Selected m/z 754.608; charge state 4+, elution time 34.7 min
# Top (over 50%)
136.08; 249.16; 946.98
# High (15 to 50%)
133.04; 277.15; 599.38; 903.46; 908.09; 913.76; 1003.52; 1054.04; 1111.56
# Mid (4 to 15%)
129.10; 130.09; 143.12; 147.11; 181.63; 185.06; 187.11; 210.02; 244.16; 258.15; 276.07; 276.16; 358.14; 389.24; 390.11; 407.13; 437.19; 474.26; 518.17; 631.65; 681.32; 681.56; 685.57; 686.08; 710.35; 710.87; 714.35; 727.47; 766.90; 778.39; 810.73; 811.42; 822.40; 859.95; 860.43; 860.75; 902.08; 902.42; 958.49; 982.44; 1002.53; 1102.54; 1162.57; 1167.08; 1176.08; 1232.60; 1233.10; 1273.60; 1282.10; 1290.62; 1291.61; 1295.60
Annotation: 147.11 = y1 +K, 276.16 = y2 +E, 389.24 = y3 +L, 599.38 = y5 +PL, 727.47 = y6 +K, 1002.53 = y8 +C[+57.0215]D, 1162.57 = y9 +C[+57.0215], 1291.61 = y10 +E, 710.35 = y11 2+ +K, 766.90 = y12 2+ +L, 859.95 = y13 2+ +K[+58.0055], 903.46 = y14 2+ +S, 946.98 = y15 2+ +S, 631.65 = y15 3+, 1003.52 = y16 2+ +I, 1054.04 = y17 2+ +T, 1111.56 = y18 2+ +D, 1232.60 = y20 2+ +NQ, 913.76 = y22 3+ +C[+57.0215]D, 685.57 = y22 4+, 277.15 = b2 +YI, 437.19 = b3 +C[+57.0215], 129.10 = y1-H2O, 130.09 = y1-NH3, 258.15 = y2-H2O, 1273.60 = y10-H2O, 1102.54 = y18-H2O 2+, 1167.08 = y19-NH3 2+, 249.16 = a2, 276.07 = internal-C[+57.0215]D, 358.14 = internal-DNQ, 390.11 = internal-C[+57.0215]DN, 474.26 = internal-ISSK[+58.0055], 518.17 = internal-C[+57.0215]DNQ, 133.04 = imm. C(cam), 136.08 = imm. Y, 1233.10 = y20 2+ 13C
Suggested sequence: YIC[+57.0215]DNQDTISSK[+58.0055]LKEC[+57.0215]C[+57.0215]DKPLLEK
Probability: 75%
Observed mass: 3014.403 Da

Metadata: The analysed material came from Mus musculus. Sample details: material: keratinocytes; genotype: Cre-inducible TurboID-MAP3K1 transgenic. Digestion protease: trypsin. Tandem mass spectra were obtained on Orbitrap Eclipse by means of HCD fragmentation.